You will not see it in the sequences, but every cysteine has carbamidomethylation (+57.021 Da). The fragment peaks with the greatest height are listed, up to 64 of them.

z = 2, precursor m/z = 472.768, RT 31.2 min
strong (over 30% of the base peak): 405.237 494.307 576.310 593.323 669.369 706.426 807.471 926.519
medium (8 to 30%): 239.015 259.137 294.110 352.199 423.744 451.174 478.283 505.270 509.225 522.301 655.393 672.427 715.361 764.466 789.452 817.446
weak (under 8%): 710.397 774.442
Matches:
  HTLAVFTR: near certain
Modified residues: none | Chemical formula: C43H69N13O11 | Matched intensity: 53% | Measured neutral mass: 943.521 Da | Order not shown by the fragments: A4-V5, T7-R8
Peak assignments: 259.14 [y2-NH3+] | 352.20 [b3+] | 494.31 [a5+] | 505.27 [y4-NH3+] | 522.30 [b5+] | 576.31 [y5-NH3+] | 669.37 [b6+] | 706.43 [y6+] | 789.45 [y7-H2O+] | 807.47 [y7+]

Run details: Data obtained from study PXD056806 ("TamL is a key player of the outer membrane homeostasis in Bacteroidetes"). The sample was obtained from Flavobacterium johnsoniae. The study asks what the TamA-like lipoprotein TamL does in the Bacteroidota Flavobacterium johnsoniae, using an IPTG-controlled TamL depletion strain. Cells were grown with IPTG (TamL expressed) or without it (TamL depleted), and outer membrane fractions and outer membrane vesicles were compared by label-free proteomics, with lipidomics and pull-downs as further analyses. Proteins were proteolysed with trypsin. Measured on timsTOF Pro.